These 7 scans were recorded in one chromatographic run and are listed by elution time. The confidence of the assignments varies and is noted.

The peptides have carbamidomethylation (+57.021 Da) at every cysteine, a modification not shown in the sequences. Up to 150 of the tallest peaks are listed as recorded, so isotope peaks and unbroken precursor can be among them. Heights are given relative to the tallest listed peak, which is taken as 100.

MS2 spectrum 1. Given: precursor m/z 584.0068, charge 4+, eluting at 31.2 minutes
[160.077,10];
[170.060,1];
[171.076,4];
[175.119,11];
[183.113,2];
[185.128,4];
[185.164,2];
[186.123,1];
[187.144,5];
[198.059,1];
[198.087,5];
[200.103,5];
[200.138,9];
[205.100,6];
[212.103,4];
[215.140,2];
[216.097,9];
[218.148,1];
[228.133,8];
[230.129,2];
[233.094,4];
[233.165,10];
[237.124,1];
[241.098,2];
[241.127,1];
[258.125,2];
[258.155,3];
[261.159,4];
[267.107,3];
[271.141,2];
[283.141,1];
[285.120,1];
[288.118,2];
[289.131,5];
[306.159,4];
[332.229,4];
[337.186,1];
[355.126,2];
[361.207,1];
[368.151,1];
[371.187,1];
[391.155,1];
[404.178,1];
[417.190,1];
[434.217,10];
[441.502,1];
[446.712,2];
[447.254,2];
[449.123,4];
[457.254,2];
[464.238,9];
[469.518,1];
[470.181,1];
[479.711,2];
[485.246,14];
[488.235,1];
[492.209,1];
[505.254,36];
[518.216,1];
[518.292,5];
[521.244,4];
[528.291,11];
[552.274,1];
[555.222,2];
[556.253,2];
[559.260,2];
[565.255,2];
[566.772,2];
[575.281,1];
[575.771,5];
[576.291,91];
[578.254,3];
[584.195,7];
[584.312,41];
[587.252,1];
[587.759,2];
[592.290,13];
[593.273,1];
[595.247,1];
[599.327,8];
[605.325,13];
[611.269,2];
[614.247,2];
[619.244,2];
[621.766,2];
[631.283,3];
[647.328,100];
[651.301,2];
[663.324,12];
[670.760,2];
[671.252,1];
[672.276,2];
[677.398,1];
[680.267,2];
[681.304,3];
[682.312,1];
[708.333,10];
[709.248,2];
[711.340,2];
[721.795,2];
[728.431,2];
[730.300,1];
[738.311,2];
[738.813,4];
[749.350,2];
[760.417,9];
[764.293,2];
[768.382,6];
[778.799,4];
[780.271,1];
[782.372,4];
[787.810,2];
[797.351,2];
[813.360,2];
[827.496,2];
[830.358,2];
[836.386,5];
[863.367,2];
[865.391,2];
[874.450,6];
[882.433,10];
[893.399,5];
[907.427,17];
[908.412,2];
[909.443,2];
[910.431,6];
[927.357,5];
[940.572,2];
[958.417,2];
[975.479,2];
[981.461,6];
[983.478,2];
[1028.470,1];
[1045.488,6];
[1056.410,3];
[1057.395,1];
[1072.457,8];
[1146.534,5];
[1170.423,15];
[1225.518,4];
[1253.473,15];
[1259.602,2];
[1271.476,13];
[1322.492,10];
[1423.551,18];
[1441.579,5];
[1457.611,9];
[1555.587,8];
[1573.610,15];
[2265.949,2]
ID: TRS[Phospho]HM[Oxidation]AFENTSTNIAAAQMR
Probability correct: 0.75
Measured neutral mass: 2331.998 Da
Assigned peaks: {"175.119": "y1", "185.128": "int(IA)", "198.087": "int(NT-H2O)", "200.103": "int(AQ)", "200.138": "int(NI-CO)", "216.097": "int(NT)", "228.133": "int(NI)", "241.127": "b2-NH3", "258.155": "b2", "271.141": "int(AAQ)", "289.131": "y2-NH3", "306.159": "y2", "355.126": "b5^2", "404.178": "int(NTST)", "417.190": "y3-NH3", "434.217": "y3", "464.238": "b4-H3PO4", "479.711": "b8-H3PO4^2", "492.209": "int(FENT)", "505.254": "y4", "559.260": "y5-NH3", "576.291": "y5", "587.252": "b10-H3PO4^2", "611.269": "b5-H3PO4", "647.328": "y6", "670.760": "b11-H2O^2", "671.252": "b11-NH3^2", "681.304": "b12-H3PO4^2", "709.248": "b5", "760.417": "y7", "778.799": "b13-NH3^2", "874.450": "y8", "927.357": "b7", "958.417": "b8-H3PO4", "1072.457": "b9-H3PO4", "1253.473": "b10-H2O", "1259.602": "y12-H2O", "1271.476": "b10", "1555.587": "b13-H2O", "1573.610": "b13"}

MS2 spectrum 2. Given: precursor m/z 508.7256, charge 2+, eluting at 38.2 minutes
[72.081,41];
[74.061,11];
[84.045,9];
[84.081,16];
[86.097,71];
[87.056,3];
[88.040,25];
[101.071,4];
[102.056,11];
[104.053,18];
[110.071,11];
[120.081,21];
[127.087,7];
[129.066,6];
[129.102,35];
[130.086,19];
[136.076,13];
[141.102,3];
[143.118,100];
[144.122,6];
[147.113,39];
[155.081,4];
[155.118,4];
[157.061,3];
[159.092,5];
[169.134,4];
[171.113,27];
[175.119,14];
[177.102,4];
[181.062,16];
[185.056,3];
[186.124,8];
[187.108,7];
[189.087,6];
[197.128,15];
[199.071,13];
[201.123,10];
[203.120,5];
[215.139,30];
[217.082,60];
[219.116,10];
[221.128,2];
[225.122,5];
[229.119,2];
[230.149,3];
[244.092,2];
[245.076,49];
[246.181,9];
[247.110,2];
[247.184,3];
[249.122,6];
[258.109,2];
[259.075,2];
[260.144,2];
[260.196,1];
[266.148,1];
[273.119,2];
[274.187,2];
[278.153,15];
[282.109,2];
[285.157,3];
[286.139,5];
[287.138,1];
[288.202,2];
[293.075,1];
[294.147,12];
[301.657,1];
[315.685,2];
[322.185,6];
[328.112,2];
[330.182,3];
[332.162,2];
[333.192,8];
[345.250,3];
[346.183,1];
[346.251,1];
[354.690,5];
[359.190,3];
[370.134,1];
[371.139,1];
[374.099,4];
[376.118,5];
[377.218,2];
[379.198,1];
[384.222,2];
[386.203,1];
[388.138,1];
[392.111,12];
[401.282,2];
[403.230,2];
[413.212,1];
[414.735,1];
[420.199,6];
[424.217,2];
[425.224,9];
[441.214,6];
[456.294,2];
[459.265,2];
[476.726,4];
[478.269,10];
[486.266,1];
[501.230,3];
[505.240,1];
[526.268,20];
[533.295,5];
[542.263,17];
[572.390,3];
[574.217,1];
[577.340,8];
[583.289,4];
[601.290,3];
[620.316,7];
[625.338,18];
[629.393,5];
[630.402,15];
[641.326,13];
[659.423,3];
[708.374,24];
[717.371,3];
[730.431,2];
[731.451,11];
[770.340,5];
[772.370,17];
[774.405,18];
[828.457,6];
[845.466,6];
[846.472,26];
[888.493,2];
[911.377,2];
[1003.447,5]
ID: DEM[Oxidation]VTFMK
Probability correct: 0.90
Close rivals: DEMVTFM[Oxidation]K, probability 0.10
The doubt is over which residue is modified.
Chemical formula: C43H69N9O15S2
Theoretical neutral mass: 1015.4355 Da
Precursor error: +1.2 ppm
Measured neutral mass: 1015.437 Da
Termini: one end was not made by the enzyme
Assigned peaks for the leading candidate: {"72.081": "imm. V", "74.061": "imm. T", "84.045": "imm. E-H2O", "84.081": "imm. K-NH3", "88.040": "a1", "102.056": "imm. E", "104.053": "imm. M", "120.081": "imm. F", "129.102": "y1-H2O", "130.086": "y1-NH3", "147.113": "y1", "217.082": "a2", "245.076": "b2", "260.144": "y2-H2O", "278.153": "y2", "328.112": "b3-CH4SO", "374.099": "b3-H2O", "392.111": "b3", "425.224": "y3", "476.726": "parent-CH4SO^2", "526.268": "y4", "574.217": "b5-H2O", "625.338": "y5", "708.374": "y6-CH4SO", "772.370": "y6"}

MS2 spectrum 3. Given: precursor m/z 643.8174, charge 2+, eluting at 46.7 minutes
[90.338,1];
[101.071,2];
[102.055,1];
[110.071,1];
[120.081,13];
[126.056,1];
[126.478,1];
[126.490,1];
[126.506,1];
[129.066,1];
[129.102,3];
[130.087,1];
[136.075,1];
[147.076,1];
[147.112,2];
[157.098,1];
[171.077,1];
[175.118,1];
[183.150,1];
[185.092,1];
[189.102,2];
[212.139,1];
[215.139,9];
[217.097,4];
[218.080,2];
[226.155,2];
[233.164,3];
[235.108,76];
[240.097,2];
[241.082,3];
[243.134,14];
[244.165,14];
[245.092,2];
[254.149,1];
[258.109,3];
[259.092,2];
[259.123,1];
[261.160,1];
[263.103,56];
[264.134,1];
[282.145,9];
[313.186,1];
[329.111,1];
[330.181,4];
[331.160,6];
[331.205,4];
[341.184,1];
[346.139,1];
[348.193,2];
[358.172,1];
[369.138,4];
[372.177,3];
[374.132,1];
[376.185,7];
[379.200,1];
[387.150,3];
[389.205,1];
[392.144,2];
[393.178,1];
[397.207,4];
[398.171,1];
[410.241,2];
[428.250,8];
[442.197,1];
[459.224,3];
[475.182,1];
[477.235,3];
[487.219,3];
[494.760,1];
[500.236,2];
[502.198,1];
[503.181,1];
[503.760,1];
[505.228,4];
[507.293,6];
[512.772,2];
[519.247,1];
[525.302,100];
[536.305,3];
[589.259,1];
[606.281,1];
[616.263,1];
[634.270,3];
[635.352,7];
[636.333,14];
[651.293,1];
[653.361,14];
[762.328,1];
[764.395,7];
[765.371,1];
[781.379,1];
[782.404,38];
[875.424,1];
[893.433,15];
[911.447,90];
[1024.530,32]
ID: N[Deamidated]FIEEQPPSPK
Probability correct: 0.99
Chemical formula: C58H87N13O20
Theoretical neutral mass: 1285.6190 Da
Precursor error: +0.9 ppm
Measured neutral mass: 1285.620 Da
Assigned peaks: {"101.071": "imm. Q", "102.055": "imm. E", "120.081": "imm. F", "129.102": "y1-H2O", "130.087": "y1-NH3", "147.112": "y1", "157.098": "int(PS-CO)", "185.092": "int(PS)", "215.139": "int(IE-CO)", "226.155": "y2-H2O", "233.164": "int(FI-CO)", "235.108": "a2", "240.097": "int(EQ-H2O)", "241.082": "int(EE-H2O)", "243.134": "int(IE)", "244.165": "y2", "245.092": "b2-H2O", "254.149": "y5-H2O^2", "258.109": "int(EQ)", "259.092": "int(EE)", "261.160": "int(FI)", "263.103": "b2", "264.134": "int(PPS-H2O)", "282.145": "int(PPS)", "313.186": "y3-H2O", "348.193": "a3", "358.172": "b3-H2O", "369.138": "int(EEQ-H2O)", "372.177": "int(IEE)", "376.185": "b3", "379.200": "int(PPSP)", "387.150": "int(EEQ)", "410.241": "y4-H2O", "428.250": "y4", "477.235": "a4", "487.219": "b4-H2O", "500.236": "int(IEEQ)", "503.760": "y9-H2O^2", "505.228": "b4", "507.293": "y5-H2O", "512.772": "y9^2", "519.247": "int(FIEE)", "525.302": "y5", "606.281": "a5", "616.263": "b5-H2O", "634.270": "b5", "635.352": "y6-H2O", "636.333": "y6-NH3", "653.361": "y6", "762.328": "b6", "764.395": "y7-H2O", "765.371": "y7-NH3", "782.404": "y7", "893.433": "y8-H2O", "911.447": "y8", "1024.530": "y9"}

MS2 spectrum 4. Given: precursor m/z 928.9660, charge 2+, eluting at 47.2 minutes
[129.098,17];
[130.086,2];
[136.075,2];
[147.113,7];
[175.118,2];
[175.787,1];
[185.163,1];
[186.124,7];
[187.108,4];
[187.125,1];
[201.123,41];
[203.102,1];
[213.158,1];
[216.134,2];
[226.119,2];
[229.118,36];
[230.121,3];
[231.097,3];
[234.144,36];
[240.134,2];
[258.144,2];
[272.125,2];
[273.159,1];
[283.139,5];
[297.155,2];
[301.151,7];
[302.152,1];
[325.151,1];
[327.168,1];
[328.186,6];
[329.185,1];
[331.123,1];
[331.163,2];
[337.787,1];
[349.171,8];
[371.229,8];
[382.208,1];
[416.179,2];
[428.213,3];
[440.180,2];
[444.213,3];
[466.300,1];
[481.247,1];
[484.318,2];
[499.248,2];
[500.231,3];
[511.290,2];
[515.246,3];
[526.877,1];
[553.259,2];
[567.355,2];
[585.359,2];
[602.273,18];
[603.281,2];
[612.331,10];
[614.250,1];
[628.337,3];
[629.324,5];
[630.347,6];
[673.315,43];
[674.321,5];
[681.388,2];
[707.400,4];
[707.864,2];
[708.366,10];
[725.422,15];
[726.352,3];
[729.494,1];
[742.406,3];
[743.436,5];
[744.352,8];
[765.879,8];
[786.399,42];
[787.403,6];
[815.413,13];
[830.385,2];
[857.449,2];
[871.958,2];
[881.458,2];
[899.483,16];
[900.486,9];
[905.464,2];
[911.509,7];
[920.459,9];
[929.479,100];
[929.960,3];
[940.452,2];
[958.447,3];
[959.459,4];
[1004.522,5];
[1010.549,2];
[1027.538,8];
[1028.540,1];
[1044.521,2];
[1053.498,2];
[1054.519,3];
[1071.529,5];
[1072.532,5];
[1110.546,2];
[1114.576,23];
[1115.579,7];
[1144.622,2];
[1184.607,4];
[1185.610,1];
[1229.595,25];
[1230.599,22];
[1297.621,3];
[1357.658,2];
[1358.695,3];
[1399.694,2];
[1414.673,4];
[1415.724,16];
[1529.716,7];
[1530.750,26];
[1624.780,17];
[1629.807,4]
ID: DIVDGKDSQILAN[Ammonia-loss]GVDSK
Probability correct: 0.70
Measured neutral mass: 1855.917 Da
Assigned peaks: {"130.086": "y1-NH3", "147.113": "y1", "185.163": "int(IV-CO)", "186.124": "int(GK)", "187.125": "int(GK) M+1", "201.123": "a2", "213.158": "int(IV)", "216.134": "y2-H2O", "229.118": "b2", "230.121": "b2 M+1", "234.144": "y2", "272.125": "int(VDG)", "301.151": "int(DGK)", "302.152": "int(DGK) M+1", "325.151": "int(AN[Ammonia-loss]GV)", "328.186": "b3", "331.123": "int(DSQ)", "331.163": "y3-H2O", "349.171": "y3", "416.179": "int(DGKD)", "500.231": "b5", "602.273": "y6", "603.281": "y6 M+1", "628.337": "b6", "673.315": "y7", "674.321": "y7 M+1", "707.864": "y14^2", "786.399": "y8", "787.403": "y8 M+1", "830.385": "b8", "881.458": "y9-H2O", "899.483": "y9", "900.486": "y9 M+1", "920.459": "parent-NH3^2", "958.447": "b9", "1027.538": "y10", "1028.540": "y10 M+1", "1054.519": "b10-NH3", "1071.529": "b10", "1072.532": "b10 M+1", "1114.576": "y11", "1115.579": "y11 M+1", "1184.607": "b11", "1185.610": "b11 M+1", "1229.595": "y12", "1230.599": "y12 M+1"}

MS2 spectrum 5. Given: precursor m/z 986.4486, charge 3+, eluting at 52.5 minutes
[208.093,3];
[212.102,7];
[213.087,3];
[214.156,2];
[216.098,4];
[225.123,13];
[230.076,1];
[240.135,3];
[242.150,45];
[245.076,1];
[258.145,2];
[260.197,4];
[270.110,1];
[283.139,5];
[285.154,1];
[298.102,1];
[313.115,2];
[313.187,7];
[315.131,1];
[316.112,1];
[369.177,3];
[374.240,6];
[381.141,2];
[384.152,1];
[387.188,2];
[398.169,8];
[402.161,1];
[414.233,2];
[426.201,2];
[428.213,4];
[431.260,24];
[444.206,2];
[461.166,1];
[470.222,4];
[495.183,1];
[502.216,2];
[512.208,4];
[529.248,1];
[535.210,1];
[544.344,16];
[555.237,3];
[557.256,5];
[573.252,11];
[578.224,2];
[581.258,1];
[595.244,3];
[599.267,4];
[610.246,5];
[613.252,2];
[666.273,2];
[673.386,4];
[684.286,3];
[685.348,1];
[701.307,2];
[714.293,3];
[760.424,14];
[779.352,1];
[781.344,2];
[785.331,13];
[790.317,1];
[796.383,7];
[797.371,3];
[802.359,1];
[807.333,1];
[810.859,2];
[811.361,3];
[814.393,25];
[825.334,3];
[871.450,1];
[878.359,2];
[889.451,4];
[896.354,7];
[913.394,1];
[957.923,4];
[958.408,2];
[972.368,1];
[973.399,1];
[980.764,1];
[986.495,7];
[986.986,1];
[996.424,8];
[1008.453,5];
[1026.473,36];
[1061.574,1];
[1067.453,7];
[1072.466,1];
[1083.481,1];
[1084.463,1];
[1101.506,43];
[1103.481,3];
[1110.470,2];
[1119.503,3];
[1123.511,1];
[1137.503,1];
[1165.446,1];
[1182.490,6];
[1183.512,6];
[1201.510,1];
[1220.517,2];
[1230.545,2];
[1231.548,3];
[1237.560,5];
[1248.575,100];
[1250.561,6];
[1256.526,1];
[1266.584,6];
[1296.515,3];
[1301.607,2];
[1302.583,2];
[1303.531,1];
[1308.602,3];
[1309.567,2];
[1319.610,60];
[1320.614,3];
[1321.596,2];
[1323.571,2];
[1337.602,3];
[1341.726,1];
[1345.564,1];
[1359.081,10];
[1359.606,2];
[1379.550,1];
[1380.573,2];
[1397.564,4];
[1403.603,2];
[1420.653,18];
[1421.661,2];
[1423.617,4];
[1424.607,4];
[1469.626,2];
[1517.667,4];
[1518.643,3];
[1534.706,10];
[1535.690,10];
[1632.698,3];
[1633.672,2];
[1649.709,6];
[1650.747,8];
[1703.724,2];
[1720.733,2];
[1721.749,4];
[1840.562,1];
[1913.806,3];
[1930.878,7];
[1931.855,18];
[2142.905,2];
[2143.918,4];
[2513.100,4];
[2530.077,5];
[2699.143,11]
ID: IQADEKEPDPNADNTAFD[Dehydrated]DESELGNLK
Probability correct: 0.45
Close rivals: IQADEKEPDPNADNTAFDD[Dehydrated]ESELGNLK, probability 0.45
The doubt is over which residue is modified.
Measured neutral mass: 2956.324 Da
Assigned peaks for the leading candidate: {"212.102": "int(PN)", "213.087": "int(PD)", "214.156": "a2", "216.098": "int(NT)", "225.123": "b2-NH3", "230.076": "int(DN)", "240.135": "int(EK-H2O)", "242.150": "b2", "245.076": "int(DE)", "258.145": "int(EK)", "260.197": "y2", "283.139": "int(PNA)", "285.154": "int(LGN)", "298.102": "int(ADE-H2O)", "313.187": "b3", "315.131": "int(QAD)", "316.112": "int(ADE)", "369.177": "int(EKE-H2O)", "374.240": "y3", "387.188": "int(EKE)", "398.169": "int(DPNA)", "402.161": "int(ADNT)", "414.233": "y4-NH3", "428.213": "b4", "431.260": "y4", "444.206": "int(ADEK)", "470.222": "int(KEPD)", "502.216": "int(DEKE)", "512.208": "int(PNADN)", "544.344": "y5", "557.256": "b5", "610.246": "int(PDPNAD)", "613.252": "int(PNADNT)", "673.386": "y6", "685.348": "b6", "760.424": "y7", "796.383": "b7-H2O", "797.371": "b7-NH3", "810.859": "b15-H2O^2", "811.361": "b15-NH3^2", "814.393": "b7", "871.450": "y8-H2O", "889.451": "y8", "957.923": "y18-NH3^2", "980.764": "parent-NH3^3", "1008.453": "b9-H2O", "1026.473": "b9", "1072.466": "y20^2", "1083.481": "y10-H2O", "1084.463": "y10-NH3", "1101.506": "y10", "1123.511": "b10", "1231.548": "y11-NH3", "1237.560": "b11", "1248.575": "y11", "1301.607": "y12-H2O", "1302.583": "y12-NH3", "1308.602": "b12", "1319.610": "y12", "1320.614": "y12 M+1", "1420.653": "y13", "1421.661": "y13 M+1", "1423.617": "b13", "1517.667": "y14-NH3", "1534.706": "y14", "1632.698": "y15-NH3", "1649.709": "y15", "1703.724": "y16-NH3", "1931.855": "y18", "2143.918": "y20", "2513.100": "y23-NH3", "2699.143": "y25-NH3"}

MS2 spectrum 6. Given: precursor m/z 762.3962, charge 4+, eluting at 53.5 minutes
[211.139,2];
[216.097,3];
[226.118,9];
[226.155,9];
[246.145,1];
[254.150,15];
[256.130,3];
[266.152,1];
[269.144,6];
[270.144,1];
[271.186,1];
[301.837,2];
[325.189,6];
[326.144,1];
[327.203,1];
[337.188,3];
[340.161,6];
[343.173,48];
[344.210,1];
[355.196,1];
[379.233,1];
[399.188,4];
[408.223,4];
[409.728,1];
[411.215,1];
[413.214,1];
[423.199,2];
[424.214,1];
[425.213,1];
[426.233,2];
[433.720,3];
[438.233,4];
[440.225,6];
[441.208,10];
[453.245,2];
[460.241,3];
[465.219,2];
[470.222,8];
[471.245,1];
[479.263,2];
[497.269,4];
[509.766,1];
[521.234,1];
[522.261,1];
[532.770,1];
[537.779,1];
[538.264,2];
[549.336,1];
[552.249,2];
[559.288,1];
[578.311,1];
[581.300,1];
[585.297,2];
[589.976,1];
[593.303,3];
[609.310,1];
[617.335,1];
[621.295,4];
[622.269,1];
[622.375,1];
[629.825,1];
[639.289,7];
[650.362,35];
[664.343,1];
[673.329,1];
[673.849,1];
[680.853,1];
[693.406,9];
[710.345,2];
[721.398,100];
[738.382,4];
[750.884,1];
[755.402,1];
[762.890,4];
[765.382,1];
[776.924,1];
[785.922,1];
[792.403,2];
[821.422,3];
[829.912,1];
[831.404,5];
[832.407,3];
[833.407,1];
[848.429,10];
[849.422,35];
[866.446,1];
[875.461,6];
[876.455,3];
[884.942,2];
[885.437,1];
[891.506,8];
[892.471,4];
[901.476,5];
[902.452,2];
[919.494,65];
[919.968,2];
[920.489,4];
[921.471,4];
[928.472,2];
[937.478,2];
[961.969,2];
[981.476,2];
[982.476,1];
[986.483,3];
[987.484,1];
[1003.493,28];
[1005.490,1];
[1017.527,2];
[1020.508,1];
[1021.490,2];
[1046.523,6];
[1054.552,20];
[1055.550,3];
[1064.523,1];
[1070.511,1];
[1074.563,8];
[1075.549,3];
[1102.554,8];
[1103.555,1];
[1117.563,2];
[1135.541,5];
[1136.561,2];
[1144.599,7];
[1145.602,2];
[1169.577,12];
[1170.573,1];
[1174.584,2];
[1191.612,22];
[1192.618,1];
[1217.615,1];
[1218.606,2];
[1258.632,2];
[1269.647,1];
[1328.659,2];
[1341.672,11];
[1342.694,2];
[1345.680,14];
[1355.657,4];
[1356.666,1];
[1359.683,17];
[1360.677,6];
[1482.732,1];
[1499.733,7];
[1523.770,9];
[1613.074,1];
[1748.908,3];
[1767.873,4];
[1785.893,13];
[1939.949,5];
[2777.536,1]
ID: RADPPIAPTPQNTPLNTAPISSHAQQPGVA
Probability correct: 0.90
Chemical formula: C132H212N40O43
Theoretical neutral mass: 3045.5632 Da
Precursor error: -2.5 ppm
Measured neutral mass: 3045.556 Da
Termini: one end was not made by the enzyme
Assigned peaks: {"216.097": "int(NT)", "226.118": "int(PQ)", "246.145": "y3", "254.150": "int(PGV)", "269.144": "b5^2", "270.144": "int(APT)", "325.189": "y4-H2O", "326.144": "b3-NH3", "340.161": "int(PQN)", "343.173": "b3", "379.233": "int(PPIA)", "409.728": "b8^2", "423.199": "b4-NH3", "425.213": "int(ISSH)", "426.233": "int(NTPL)", "440.225": "b4", "441.208": "int(TPQN)", "465.219": "int(HAQQ)", "497.269": "int(PLNTA)", "538.264": "int(PTPQN)", "593.303": "int(PISSHA)", "629.825": "b12^2", "650.362": "b6", "673.849": "y14-NH3^2", "693.406": "a7", "721.398": "b7", "776.924": "b15-NH3^2", "891.506": "a9", "901.476": "b9-H2O", "919.494": "b9", "919.968": "b18-NH3^2", "928.472": "b18^2", "981.476": "y10", "982.476": "y10 M+1", "1064.523": "y21^2", "1144.599": "b11", "1145.602": "b11 M+1", "1174.584": "y12-NH3", "1191.612": "y12", "1192.618": "y12 M+1", "1258.632": "b12", "1341.672": "b13-H2O", "1342.694": "b13-NH3", "1345.680": "y14-H2O", "1359.683": "b13", "1360.677": "b13 M+1", "1767.873": "b17-NH3"}

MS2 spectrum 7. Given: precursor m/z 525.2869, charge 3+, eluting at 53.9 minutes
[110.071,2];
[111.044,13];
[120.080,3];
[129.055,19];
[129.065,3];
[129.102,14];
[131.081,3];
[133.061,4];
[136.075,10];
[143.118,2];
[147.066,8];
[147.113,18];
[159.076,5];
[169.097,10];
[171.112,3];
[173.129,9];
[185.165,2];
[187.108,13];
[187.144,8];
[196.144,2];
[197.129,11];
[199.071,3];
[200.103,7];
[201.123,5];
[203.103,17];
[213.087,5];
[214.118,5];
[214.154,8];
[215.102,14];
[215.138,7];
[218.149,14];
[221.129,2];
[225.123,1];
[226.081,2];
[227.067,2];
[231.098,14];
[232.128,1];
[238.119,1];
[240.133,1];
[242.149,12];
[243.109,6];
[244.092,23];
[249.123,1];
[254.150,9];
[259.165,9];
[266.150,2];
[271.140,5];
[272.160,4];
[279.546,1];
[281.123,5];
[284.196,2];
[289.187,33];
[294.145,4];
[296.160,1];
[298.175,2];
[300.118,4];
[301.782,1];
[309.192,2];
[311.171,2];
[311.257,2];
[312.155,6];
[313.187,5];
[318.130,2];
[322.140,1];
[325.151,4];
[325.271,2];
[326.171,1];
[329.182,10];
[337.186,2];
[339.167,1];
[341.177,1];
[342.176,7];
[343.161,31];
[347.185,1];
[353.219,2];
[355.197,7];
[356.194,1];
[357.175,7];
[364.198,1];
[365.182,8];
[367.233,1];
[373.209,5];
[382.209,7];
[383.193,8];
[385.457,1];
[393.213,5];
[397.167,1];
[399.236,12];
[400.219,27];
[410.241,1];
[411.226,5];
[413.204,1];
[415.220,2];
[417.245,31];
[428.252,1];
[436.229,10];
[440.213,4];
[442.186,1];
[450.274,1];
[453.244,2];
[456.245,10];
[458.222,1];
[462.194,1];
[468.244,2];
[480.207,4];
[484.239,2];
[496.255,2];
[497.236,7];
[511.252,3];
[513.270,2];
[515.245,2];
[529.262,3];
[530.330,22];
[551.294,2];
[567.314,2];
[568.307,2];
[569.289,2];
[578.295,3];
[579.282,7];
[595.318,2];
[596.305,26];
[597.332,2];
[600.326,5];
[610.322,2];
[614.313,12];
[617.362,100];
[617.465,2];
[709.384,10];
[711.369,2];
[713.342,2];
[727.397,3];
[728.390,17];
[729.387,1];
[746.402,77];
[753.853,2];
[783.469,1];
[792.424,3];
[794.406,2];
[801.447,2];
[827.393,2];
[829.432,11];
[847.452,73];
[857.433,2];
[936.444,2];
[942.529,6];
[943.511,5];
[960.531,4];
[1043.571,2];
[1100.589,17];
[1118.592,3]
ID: VN[Deamidated]QIGTLTESIQAAK
Probability correct: 0.90
Close rivals: VNQ[Deamidated]IGTLTESIQAAK, probability 0.05
The doubt is over which residue is modified.
Chemical formula: C67H116N18O25
Theoretical neutral mass: 1572.8359 Da
Precursor error: +1.9 ppm
Measured neutral mass: 1572.839 Da
Assigned peaks for the leading candidate: {"129.102": "y1-H2O", "131.081": "int(GT-CO)", "143.118": "int(IG-CO)", "147.113": "y1", "159.076": "int(GT)", "171.112": "int(IG)", "187.108": "a2", "187.144": "int(TL-CO)", "197.129": "int(TL-H2O)", "200.103": "int(QA)", "201.123": "y2-NH3", "203.103": "int(TE-CO)", "213.087": "int(TE-H2O)", "214.154": "int(QI-CO)", "215.102": "b2", "215.138": "int(TL)", "218.149": "y2", "231.098": "int(TE)", "242.149": "int(QI)", "244.092": "int(N[Deamidated]Q)", "271.140": "int(QAA)", "272.160": "y3-NH3", "289.187": "y3", "300.118": "int(TES-H2O)", "311.171": "int(SIQ-H2O)", "313.187": "int(IQA)", "318.130": "int(TES)", "325.151": "b3-H2O", "329.182": "int(SIQ)", "343.161": "b3", "357.175": "int(N[Deamidated]QI)", "373.209": "int(GTLT)", "399.236": "y4-H2O", "400.219": "y4-NH3", "415.220": "y8-H2O^2", "417.245": "y4", "428.252": "a4", "456.245": "b4", "458.222": "int(ESIQ)", "513.270": "b5", "530.330": "y5", "551.294": "y11-NH3^2", "596.305": "b6-H2O", "614.313": "b6", "617.362": "y6", "709.384": "b7-H2O", "727.397": "b7", "728.390": "y7-H2O", "729.387": "y7-H2O M+1", "746.402": "y7", "847.452": "y8", "942.529": "y9-H2O", "943.511": "y9-NH3", "960.531": "y9", "1043.571": "y10-H2O", "1100.589": "y11-H2O"}

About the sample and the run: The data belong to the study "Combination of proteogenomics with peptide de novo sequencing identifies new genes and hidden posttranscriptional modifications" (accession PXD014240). The material is from Sordaria macrospora. Recorded for this sample: strain: R19027 (wild type); genotype: wild type; genome: PRJNA391581; material: mycelium; time: 7 days; medium: BMM liquid medium; method: trypsin digestion, pH 8. Peptides were produced with trypsin as the protease.